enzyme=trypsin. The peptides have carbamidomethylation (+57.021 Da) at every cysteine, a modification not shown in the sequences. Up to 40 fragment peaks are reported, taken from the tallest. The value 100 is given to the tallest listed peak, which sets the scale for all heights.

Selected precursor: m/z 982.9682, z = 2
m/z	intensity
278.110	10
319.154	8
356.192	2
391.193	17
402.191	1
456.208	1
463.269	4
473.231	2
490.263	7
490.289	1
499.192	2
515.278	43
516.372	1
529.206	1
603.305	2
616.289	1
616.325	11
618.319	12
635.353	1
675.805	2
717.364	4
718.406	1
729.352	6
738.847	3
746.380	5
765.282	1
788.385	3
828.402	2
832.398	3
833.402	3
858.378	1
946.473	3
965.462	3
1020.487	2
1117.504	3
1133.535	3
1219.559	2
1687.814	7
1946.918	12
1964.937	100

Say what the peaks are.
319.15 is y3 +DGK; 515.28 is y5 +PV; 616.33 is y6 +T; 717.36 is y7 +T; 832.40 is y8 +D; 1219.56 is y11 +SNW; 1687.81 is y15; 278.11 is b2 +YN; 391.19 is b3 +I; 490.26 is b4 +V; 618.32 is b5 +Q; 746.38 is b6 +Q; 833.40 is b7 +S; 1133.54 is b9 +NW; 473.23 is b4-NH3; 729.35 is b6-NH3; 356.19 is VQQ internal

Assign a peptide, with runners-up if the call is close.
YNIVQQSNWDTTPVDGK (99%)

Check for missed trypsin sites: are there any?
Missed cleavages: none.

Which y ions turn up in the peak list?
y3, y5, y6, y7, y8, y11 and y15.

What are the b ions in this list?
b2, b3, b4, b5, b6, b7 and b9.